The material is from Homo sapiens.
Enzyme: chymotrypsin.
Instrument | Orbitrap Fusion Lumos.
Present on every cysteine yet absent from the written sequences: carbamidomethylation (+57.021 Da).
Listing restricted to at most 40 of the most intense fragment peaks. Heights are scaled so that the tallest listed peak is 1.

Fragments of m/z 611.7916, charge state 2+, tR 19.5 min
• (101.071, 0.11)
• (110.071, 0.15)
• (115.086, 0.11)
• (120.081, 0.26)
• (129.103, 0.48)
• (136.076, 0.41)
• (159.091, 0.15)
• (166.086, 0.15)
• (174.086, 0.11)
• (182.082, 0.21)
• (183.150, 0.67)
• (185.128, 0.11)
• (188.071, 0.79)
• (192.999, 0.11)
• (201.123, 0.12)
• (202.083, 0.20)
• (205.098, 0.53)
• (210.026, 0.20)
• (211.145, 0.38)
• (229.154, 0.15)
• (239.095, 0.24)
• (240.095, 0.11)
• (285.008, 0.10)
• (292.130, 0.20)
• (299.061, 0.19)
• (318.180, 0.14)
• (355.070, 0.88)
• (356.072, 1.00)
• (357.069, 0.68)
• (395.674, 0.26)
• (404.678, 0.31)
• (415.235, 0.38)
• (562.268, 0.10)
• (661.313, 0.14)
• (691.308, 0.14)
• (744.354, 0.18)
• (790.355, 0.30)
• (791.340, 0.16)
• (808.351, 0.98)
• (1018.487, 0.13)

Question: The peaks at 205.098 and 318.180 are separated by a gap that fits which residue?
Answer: The two peaks differ by 113.082; this matches leucine or isoleucine (L/I), residue mass 113.084.

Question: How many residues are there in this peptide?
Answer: The peptide is 10 residues long.

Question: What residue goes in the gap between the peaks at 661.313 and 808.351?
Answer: The spacing of 147.038 matches methionine (M) with oxidation, whose residue mass is 147.035.

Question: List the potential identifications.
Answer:
- NSEKTTM(+15.99)PLW 99%

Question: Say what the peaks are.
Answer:
mz,ion
159.091,imm. W
174.086,a2
202.083,b2
205.098,y1
318.180,y2
395.674,b7-18^2
404.678,b7^2
415.235,y3
562.268,y4
661.313,b6
744.354,b7-64
808.351,b7
1018.487,b9

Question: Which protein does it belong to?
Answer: Alpha-S1-casein (CSN1S1, P02662, Bos taurus), residues 205 to 214.